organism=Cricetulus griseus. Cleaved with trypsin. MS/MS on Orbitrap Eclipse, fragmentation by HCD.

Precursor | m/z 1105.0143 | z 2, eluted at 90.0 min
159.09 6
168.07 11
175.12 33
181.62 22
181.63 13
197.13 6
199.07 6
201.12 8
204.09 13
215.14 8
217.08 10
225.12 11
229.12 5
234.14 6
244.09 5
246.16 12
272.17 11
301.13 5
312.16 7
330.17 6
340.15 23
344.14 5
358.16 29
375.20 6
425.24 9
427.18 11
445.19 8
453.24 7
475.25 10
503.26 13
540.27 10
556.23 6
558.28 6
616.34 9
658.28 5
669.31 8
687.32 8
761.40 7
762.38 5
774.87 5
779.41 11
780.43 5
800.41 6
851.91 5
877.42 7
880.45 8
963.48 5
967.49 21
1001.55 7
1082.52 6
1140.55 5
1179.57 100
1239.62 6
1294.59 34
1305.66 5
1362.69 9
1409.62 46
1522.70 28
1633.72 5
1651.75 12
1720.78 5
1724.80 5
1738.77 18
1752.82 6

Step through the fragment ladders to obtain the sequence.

Precursor at m/z 1105.0143 and 2+, hence neutral mass 2208.014 Da.

The y series goes from the C-terminus, and its starting value is water plus a proton (19.018):
y1 175.12: +156.10 = R
y2 246.16: +71.04 = A
y3 375.20: +129.04 = E
y4 503.26: +128.06 = Q
y5 616.34: +113.08 = L/I
y6 779.41: +163.07 = Y
y7 880.45: +101.04 = T
y8 967.49: +87.04 = S
y9 1082.52: +115.03 = D
y10 1179.57: +97.05 = P
y11 1294.59: +115.02 = D
y12 1409.62: +115.03 = D
y13 1522.70: +113.08 = L/I
y14 1651.75: +129.05 = E
y15 1738.77: +87.02 = S
Subtracting the last y ion from MH+: 470.25 = a gap of unknown composition

b ions in order from the N-terminus, measured from a proton (1.007):
b 358.16: +357.15 = a gap of unknown composition
b 558.28: +200.12 = maybe L/I + S, or T + V; order not shown
b 687.32: +129.04 = E
b 800.41: +113.09 = L/I

From b 358.16, y 1738.77 and the neutral mass: 113.10 = L/I

Partial sequence: <gap 357.15>LSELDDPDSTYLQEAR. Read L as L or I.

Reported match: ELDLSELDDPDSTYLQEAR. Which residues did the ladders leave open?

357.15 Da is ELD, whose residues add up to 357.154.
Calculated mass 2208.007 Da; observed 2208.014 Da.

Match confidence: very high, 99%
Fragment assignments: 175.12 is y1, 199.07 is SE-H2O internal, 201.12 is LS internal, 215.14 is a2, 217.08 is SE internal, 225.12 is b2-H2O, 229.12 is LD internal, 246.16 is y2, 330.17 is a3, 340.15 is b3-H2O, 344.14 is LDD internal, 358.16 is b3, 375.20 is y3, 445.19 is DLSE internal, 453.24 is b4-H2O, 503.26 is y4, 540.27 is b5-H2O, 558.28 is b5, 616.34 is y5, 669.31 is b6-H2O, 687.32 is b6, 761.40 is y6-H2O, 762.38 is y6-NH3, 779.41 is y6, 800.41 is b7, 880.45 is y7, 967.49 is y8, 1082.52 is y9, 1179.57 is y10, 1294.59 is y11, 1409.62 is y12, 1522.70 is y13, 1633.72 is y14-H2O, 1651.75 is y14, 1720.78 is y15-H2O, 1738.77 is y15